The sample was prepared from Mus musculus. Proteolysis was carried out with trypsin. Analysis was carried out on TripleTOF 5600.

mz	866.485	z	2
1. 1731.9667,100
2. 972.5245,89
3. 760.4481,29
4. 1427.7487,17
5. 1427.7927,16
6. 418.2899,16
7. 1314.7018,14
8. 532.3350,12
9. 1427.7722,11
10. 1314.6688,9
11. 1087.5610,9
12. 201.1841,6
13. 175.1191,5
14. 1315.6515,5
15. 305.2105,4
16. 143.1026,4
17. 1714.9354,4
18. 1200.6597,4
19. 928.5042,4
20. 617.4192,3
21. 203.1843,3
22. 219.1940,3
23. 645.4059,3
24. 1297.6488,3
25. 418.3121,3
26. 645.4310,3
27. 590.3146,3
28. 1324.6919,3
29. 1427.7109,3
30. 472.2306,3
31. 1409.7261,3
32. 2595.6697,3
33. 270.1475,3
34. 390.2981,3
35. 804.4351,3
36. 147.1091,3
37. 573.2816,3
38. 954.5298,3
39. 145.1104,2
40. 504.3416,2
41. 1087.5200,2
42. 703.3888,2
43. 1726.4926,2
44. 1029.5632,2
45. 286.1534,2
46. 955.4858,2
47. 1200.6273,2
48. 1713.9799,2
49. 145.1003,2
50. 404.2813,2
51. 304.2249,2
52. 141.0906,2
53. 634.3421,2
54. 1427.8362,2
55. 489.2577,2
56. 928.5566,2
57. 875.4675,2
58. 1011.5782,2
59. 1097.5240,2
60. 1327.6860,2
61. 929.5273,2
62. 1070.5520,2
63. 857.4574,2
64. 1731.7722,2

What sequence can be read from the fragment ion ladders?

A neutral mass of 1730.955 Da follows from the precursor at m/z 866.485 with charge 2+.

y series, read from the C-terminus, beginning at water plus a proton (19.018):
y1 175.1191: +156.1013 = R
y3 489.2577: +314.1386 = a gap that fits Q + W (order open)
y4 590.3146: +101.0569 = T
y5 703.3888: +113.0742 = L/I
y6 804.4351: +101.0463 = T
y7 875.4675: +71.0324 = A
y8 972.5245: +97.0570 = P
y9 1087.5610: +115.0365 = D
y10 1200.6273: +113.0663 = L/I
y11 1314.6688: +114.0415 = N
Interval from the last y ion to the full peptide (MH+): 417.29 = L/I with the terminal +304.21

Series: b; read from: N-terminus; start: a proton (1.007):
b1 418.2899: +417.2826 = L/I with the terminal +304.21
b2 532.3350: +114.0451 = N
b3 645.4310: +113.0960 = L/I
b4 760.4481: +115.0171 = D
b6 928.5566: +168.1085 = a gap that fits A + P (order open)

Together the steps give (itraq8)-LNLDPATLT{314.1386}R, with each open stretch written as its mass. L is written for L/I.

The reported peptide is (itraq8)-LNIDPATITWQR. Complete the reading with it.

- WQ: calculated 314.138, observed 314.1386
Calculated mass 1730.962 Da; observed 1730.955 Da.

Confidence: 99%
Peak identities:
175.12	y1
286.15	y2-17
305.21	whole tag
390.30	a1
418.29	b1
472.23	y3-17
489.26	y3
504.34	a2
532.34	b2
573.28	y4-17
590.31	y4
617.42	a3
645.43	b3
703.39	y5
760.45	b4
804.44	y6
857.46	y7-18
875.47	y7
928.56	b6
954.53	y8-18
955.49	y8-17
972.52	y8
1011.58	b7-18
1087.56	y9
1200.63	y10
1297.65	y11-17
1314.67	y11
1731.97	precursor